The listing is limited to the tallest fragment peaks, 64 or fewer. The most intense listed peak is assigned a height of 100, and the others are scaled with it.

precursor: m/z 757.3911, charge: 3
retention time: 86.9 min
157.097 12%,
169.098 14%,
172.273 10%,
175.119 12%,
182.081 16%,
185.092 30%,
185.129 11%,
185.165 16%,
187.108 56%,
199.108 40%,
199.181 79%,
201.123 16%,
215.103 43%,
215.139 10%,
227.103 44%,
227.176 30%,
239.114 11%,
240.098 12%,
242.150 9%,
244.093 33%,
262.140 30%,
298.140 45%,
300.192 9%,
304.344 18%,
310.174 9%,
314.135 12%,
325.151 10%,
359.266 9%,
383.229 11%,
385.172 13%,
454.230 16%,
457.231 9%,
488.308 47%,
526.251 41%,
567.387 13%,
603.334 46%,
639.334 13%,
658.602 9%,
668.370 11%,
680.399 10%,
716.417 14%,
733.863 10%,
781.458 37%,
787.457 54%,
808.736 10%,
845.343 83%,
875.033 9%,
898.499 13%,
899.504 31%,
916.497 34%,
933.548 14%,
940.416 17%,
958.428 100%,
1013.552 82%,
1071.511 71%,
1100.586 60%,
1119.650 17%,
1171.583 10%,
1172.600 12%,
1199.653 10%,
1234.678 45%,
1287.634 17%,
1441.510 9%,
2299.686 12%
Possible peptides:
#1 FTHSENELLVSPEAIDLLDK: 99%
Molecular formula: C101H160N24O35; Monoisotopic mass: 2269.1478 Da; Error: +1.6 ppm; Intensity explained: 69%; Bond coverage: 11 of 19; Precursor neutral mass: 2269.151 Da
Assignments: y2 at 262.14, y4 at 488.31, y5 at 603.33, y6 at 716.42, y7 at 787.46, y8 at 916.50, y9 at 1013.55, y10 at 1100.59, y11 at 1199.65, b7 at 845.34, b8 at 958.43, b9 at 1071.51, b8-H2O at 940.42, int SP-CO at 157.10, int VS-H2O at 169.10, int SP at 185.09, int AI at 185.13, int VS at 187.11, int PE-CO at 199.11, int LL-CO at 199.18, int PE at 227.10, int LL at 227.18, int TH at 239.11, int EN at 244.09, int PEA at 298.14, int LVS at 300.19, int SPE at 314.14, int SPEA at 385.17, int DLLD at 457.23, int PEAID at 526.25, int PEAIDL at 639.33

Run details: The proteins were cleaved with trypsin. Note that the instrument was Q Exactive.